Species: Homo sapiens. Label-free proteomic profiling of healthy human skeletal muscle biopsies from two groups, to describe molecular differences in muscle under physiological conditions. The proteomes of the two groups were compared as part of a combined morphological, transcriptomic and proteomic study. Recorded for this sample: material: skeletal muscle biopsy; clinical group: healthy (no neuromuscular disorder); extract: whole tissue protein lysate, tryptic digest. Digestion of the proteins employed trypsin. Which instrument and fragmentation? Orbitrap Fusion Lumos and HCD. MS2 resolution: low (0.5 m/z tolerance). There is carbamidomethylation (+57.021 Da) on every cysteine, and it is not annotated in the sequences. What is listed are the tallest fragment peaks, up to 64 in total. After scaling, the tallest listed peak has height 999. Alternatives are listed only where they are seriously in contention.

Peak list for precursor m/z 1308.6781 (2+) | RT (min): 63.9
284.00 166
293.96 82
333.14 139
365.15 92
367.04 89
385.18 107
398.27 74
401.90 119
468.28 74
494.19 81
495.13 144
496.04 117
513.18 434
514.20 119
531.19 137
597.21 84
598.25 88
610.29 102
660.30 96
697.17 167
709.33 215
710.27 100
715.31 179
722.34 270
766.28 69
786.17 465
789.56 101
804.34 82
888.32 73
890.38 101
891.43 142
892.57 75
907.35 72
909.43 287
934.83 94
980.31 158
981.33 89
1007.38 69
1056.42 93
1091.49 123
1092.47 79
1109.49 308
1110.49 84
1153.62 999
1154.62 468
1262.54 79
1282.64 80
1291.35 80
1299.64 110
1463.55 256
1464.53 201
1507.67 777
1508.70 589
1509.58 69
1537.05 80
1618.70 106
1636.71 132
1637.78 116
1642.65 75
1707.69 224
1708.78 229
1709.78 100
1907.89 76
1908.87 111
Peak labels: 1153.62 is y11, 1507.67 is y14, 1508.70 is y14 13C, 1154.62 is y11 13C, 513.18 is b5, 1109.49 is b11, 909.43 is b9, 1463.55 is b14, 1708.78 is y16 13C, 1707.69 is y16, 709.33 is b7, 1464.53 is b14 13C, 284.00 is b3, 980.31 is b10, 495.13 is b5-H2O, 891.43 is b9-H2O, 333.14 is y3, 1636.71 is y15, 1091.49 is b11-H2O, 514.20 is b5 13C, 1637.78 is y15 13C, 1908.87 is y18 13C, 1299.64 is prec-H2O++, 385.18 is b4, 1618.70 is y15-H2O, 610.29 is b6, 710.27 is b7 13C, 660.30 is y6, 1056.42 is y10, 367.04 is b4-H2O, 981.33 is b10 13C, 1110.49 is b11 13C, 1282.64 is y12, 1907.89 is y18, 892.57 is b9-H2O 13C, 888.32 is y8
Interpretation: PGETQPVTVAEPQEPPAVELDVSVK (0.99)
PTMs: none | Elemental formula: C115H186N28O41 | Theoretical neutral mass: 2615.3330 Da | Mass error: +3.3 ppm | Explained intensity: 71% | Cleavages seen: 14 of 24 | Species: Homo sapiens | Precursor neutral mass: 2615.342 Da | Order not fixed by the main ion series: P1-E3, T8-V9, P12-Q13, P16-A17, V18-E19, L20-V22, S23-K25